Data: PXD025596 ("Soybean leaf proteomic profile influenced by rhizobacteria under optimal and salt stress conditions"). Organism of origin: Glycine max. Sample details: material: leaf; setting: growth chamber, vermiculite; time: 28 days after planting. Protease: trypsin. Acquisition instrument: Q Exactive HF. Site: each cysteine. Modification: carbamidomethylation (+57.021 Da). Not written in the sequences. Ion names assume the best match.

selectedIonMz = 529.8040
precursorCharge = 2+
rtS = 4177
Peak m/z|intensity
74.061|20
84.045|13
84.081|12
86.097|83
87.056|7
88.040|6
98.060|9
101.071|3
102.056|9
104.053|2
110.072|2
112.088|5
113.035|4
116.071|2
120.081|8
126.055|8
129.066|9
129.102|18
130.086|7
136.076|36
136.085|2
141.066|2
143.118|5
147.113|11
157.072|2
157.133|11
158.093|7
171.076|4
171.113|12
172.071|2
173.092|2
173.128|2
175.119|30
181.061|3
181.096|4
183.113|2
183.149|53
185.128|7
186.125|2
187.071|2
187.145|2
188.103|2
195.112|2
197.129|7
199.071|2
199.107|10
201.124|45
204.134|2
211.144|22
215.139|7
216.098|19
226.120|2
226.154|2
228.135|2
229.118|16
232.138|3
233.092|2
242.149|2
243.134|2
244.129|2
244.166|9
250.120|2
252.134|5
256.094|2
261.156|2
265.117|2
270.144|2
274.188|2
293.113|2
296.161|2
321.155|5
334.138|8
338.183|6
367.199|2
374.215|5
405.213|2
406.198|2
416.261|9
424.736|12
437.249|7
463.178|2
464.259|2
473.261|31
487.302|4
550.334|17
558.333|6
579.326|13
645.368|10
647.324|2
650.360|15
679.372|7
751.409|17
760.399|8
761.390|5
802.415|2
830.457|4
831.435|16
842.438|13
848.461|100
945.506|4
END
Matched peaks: 175.119 (y1), 416.261 (y4), 579.326 (y5), 650.360 (y6), 751.409 (y7), 848.461 (y8), 424.736 (y8++), 945.506 (y9), 473.261 (y9++), 211.144 (b2), 158.093 (y1-NH3), 367.199 (y7-H2O++), 830.457 (y8-H2O), 831.435 (y8-NH3), 464.259 (y9-H2O++), 183.149 (a2), 101.071 (GA-CO internal), 129.066 (GA internal), 157.133 (AL-CO internal), 171.113 (PT-CO internal), 173.092 (TA internal), 181.096 (PT-H2O internal), 185.128 (AL internal), 195.112 (PP internal), 199.107 (PT internal), 242.149 (GAL internal), 252.134 (PTA-H2O internal), 270.144 (PTA internal), 296.161 (PPT internal), 405.213 (YGAL internal), 74.061 (imm T), 86.097 (imm L/I), 112.088 (imm R-NH3), 136.076 (imm Y)
Proposed sequence: LPPTAYGALR
Conf.: 99%
Theoretical neutral mass: 1057.5920 Da
Error: +1.3 ppm
Intensity explained: 59%
Taxon: Glycine max
Measured neutral mass: 1057.593 Da